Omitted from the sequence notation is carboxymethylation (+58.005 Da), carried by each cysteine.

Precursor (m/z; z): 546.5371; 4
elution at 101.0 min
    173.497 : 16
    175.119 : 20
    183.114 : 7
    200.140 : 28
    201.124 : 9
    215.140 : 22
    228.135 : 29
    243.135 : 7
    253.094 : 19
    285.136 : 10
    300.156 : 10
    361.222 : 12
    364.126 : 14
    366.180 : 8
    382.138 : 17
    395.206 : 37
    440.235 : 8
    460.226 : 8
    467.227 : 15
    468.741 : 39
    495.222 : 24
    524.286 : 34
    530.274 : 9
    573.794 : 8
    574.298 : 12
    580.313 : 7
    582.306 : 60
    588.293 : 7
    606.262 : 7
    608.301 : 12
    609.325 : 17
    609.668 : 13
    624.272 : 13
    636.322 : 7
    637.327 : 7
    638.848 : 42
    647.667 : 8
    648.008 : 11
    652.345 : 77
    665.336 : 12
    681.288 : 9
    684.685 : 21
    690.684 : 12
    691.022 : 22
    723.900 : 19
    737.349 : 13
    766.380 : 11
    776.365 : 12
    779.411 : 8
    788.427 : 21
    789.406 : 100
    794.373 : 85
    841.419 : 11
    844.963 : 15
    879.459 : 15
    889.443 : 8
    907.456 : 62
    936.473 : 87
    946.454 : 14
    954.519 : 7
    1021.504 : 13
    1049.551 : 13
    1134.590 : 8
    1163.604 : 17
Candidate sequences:
#1 LEDHLEGIINIFHQYSVR (0.99)
Molecular formula: C99H151N27O29
Mass error: +1.0 ppm
Share of listed intensity explained: 85%
Precursor neutral mass: 2182.119 Da
Peak annotations: y_1 at 175.119 | y_3 at 361.222 | y_4 at 524.286 | y_5 at 652.345 | y_6 at 789.406 | y_6(2+) at 395.206 | y_7 at 936.473 | y_7(2+) at 468.741 | y_8 at 1049.551 | y_9 at 1163.604 | y_9(2+) at 582.306 | y_10(2+) at 638.848 | y_12(2+) at 723.900 | y_13(2+) at 788.427 | y_14(2+) at 844.963 | y_15(3+) at 609.325 | y_16(3+) at 647.667 | y_17(3+) at 690.684 | b_2 at 243.135 | b_4 at 495.222 | b_5 at 608.301 | b_6 at 737.349 | b_7 at 794.373 | b_8 at 907.456 | b_10 at 1134.590 | b_16(3+) at 637.327 | y_7-17(2+) at 460.226 | y_9-17(2+) at 573.794 | y_13-18(2+) at 779.411 | b_7-18 at 776.365 | b_8-18 at 889.443 | a_2 at 215.140 | a_4 at 467.227 | a_5 at 580.313 | a_7 at 766.380 | a_8 at 879.459 | int IN-28 at 200.140 | int IN at 228.135 | int DH at 253.094 | int FH at 285.136 | int LEG at 300.156 | int EDH-18 at 364.126 | int DHL at 366.180 | int EDH at 382.138 | y_17(3+) 13C at 691.022

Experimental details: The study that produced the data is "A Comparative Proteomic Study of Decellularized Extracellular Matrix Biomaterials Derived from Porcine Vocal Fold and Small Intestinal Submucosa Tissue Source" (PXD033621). Sampled organism(s): Sus scrofa. Conditions of this sample: material: vocal fold; treatment: decellularized. enzyme=trypsin. The measurements were made on Orbitrap Fusion.